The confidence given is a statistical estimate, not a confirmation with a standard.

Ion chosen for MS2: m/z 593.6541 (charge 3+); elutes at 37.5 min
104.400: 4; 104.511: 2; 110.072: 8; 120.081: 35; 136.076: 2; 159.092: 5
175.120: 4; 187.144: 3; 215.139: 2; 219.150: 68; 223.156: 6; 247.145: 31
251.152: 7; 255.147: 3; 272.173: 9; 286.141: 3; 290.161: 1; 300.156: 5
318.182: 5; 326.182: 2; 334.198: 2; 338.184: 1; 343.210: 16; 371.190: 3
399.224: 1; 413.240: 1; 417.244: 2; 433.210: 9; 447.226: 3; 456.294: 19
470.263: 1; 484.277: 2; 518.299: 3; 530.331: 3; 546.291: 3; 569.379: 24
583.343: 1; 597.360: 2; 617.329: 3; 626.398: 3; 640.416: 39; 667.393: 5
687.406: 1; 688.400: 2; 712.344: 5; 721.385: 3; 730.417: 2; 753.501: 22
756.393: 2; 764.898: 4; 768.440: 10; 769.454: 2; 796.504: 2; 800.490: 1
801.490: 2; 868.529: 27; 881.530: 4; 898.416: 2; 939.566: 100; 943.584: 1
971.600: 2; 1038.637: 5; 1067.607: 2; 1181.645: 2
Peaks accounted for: y6+ = 768.440 | immonium H = 110.072 | b2+ = 251.152 | a2+ = 223.156 | y5+ = 667.393 | immonium W = 159.092 | b6+ = 712.344 | y1+ = 175.120 | y12++ = 764.898 | y7+ = 881.530 | y11++ = 721.385 | y4+ = 530.331 | y5++ = 334.198 | b7+ = 898.416 | y8+ = 1067.607 | immonium Y = 136.076 | y3+ = 417.244 | y12-NH3++ = 756.393 | y9+ = 1181.645 | b3+ = 338.184
Rank 1: HLSPYNWLTHIIER [strong, 90%]
Modifications: none
Elemental formula: C83H123N23O21
Calculated mass: 1777.9264 Da
Organism: Nitratidesulfovibrio vulgaris
Measured neutral mass: 1777.940 Da
Likely co-fragmented peptide: FVADLALLAPR, 2+, precursor 593.36. Ions: b2+ = 247.145 | y2+ = 272.173 | b3+ = 318.182 | y3+ = 343.210 | b4+ = 433.210 | y4+ = 456.294 | b5+ = 546.291 | y5+ = 569.379 | b6+ = 617.329 | y6+ = 640.416 | b7+ = 730.417 | y7+ = 753.501 | y8+ = 868.529 | y9+ = 939.566 | y10+ = 1038.637

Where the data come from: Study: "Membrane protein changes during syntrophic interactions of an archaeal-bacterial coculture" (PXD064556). Species in the dataset: Nitratidesulfovibrio vulgaris str. Hildenborough and Methanococcus maripaludis S2. Experimental condition: material: whole cells; medium: CCMA medium, anaerobic, 37 °C; time: stationary phase. For digestion, trypsin was used. The measurements used Orbitrap Exploris 480 as the mass spectrometer and HCD for fragmentation.